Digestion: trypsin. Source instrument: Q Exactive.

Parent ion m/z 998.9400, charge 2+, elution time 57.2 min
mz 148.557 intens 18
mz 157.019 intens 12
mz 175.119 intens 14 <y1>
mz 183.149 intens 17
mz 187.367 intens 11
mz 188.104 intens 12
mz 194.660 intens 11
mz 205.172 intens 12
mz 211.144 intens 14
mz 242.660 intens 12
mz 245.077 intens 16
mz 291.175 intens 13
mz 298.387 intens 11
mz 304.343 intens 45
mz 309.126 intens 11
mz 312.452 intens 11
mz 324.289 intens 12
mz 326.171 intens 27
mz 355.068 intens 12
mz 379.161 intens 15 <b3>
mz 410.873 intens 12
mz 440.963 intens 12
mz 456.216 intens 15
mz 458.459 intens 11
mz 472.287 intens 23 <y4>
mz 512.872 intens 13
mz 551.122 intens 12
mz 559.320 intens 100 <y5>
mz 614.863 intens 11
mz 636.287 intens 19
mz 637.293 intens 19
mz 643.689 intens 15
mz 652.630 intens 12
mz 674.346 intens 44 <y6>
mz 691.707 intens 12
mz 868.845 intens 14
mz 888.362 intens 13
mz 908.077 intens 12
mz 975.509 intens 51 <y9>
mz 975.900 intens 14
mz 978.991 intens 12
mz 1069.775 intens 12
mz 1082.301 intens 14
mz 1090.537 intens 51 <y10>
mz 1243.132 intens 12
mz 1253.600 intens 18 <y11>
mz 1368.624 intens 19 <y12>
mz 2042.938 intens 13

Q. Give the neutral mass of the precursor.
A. 1995.865 Da, obtained as 2 × (m/z − 1.00728).

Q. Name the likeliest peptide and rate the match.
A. {"YSQSYDYDSTLDSPTVR": 0.99}

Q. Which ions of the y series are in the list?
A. y1, y4, y5, y6, y9, y10, y11 and y12.